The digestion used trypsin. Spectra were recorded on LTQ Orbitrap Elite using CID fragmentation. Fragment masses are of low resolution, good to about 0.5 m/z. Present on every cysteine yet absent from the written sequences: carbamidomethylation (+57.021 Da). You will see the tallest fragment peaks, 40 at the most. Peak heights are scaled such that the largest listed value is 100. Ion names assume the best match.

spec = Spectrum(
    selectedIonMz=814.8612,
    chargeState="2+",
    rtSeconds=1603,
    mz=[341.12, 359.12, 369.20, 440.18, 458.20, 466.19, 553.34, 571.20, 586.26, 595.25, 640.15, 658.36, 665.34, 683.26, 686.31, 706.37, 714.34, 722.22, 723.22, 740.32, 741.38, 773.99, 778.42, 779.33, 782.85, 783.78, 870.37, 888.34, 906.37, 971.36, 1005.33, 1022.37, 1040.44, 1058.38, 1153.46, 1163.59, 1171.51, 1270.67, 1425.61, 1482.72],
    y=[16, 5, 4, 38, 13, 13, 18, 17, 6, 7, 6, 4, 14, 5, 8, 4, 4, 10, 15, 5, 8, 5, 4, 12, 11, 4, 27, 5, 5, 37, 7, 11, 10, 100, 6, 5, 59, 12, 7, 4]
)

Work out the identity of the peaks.
1058.38 y9
1171.51 y10
440.18 b5-H2O
971.36 y8
870.37 y7
553.34 b6-H2O
571.20 b6
341.12 b4-H2O
723.22 y6
458.20 b5
466.19 y4
1270.67 y11
722.22 y13^2
1040.44 y9-H2O
741.38 b8-H2O
686.31 y12^2
595.25 y5
1153.46 y10-H2O
586.26 y10^2
888.34 b9-H2O
359.12 b4
906.37 b9
1163.59 b11
1482.72 b14
658.36 b7
706.37 y6-NH3

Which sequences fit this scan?
DAATVISTM[Oxidation]QEDM[Oxidation]GK
Reliability: 99%

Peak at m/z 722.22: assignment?
m/z 722.22 is identified as y13^2, representing the last 13 residues (ATVISTMQEDMGK), charge 2+.

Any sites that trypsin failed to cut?
The peptide contains none.

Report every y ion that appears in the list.
y4, y5, y6, y7, y8, y9, y10, y11, y12 and y13.